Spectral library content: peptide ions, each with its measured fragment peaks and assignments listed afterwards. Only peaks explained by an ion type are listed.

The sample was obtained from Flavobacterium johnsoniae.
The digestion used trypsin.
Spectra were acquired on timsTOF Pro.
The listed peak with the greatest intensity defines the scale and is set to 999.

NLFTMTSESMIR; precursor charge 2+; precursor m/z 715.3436
200.140 123 a2+
334.142 120 int(TMT)
357.197 96 b3-H2O+
375.200 348 b3+
458.248 188 b4-H2O+
506.278 212 y4+
589.280 226 b5-H2O+
590.264 101 b5-NH3+
706.839 123 prec-NH3++
722.345 254 y6+
823.396 480 y7+
954.439 147 y8+
1055.481 999 y9+
1202.551 484 y10+
Certainty: confident